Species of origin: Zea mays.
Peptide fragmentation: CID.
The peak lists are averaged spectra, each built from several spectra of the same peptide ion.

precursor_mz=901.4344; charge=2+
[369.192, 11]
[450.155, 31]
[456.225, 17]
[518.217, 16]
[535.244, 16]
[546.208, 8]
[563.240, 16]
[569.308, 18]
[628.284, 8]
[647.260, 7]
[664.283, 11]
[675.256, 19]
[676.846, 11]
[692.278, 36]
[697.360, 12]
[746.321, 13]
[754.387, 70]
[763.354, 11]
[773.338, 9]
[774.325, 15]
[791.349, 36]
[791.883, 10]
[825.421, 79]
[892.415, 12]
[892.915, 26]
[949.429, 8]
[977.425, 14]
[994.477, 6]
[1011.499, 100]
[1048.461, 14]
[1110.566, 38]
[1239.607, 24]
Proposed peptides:
1. YGNDLEVWAGQLSGHR [high]
Modified residues: none
Calculated monoisotopic mass: 1800.8543 Da
Share of listed intensity explained: 93%
Bond coverage: 10 of 15
Residues whose order the peaks leave open: Y1-D4, G14-R16
Ions assigned:
1011.50 → y(9)
825.42 → y(8)
754.39 → y(7)
1110.57 → y(10)
692.28 → b(6)
791.35 → b(7)
450.16 → b(4)
892.92 → precursor-NH3(2+)
1239.61 → y(11)
675.26 → b(6)-NH3
569.31 → y(5)
456.23 → y(4)
535.24 → a(5)
563.24 → b(5)
774.33 → b(7)-NH3
977.43 → b(8)
1048.46 → b(9)
697.36 → y(6)
892.42 → precursor-H2O(2+)
664.28 → a(6)
763.35 → a(7)
369.19 → y(3)
676.85 → y(12)(2+)
773.34 → b(7)-H2O
546.21 → b(5)-NH3
949.43 → a(8)
994.48 → y(9)-NH3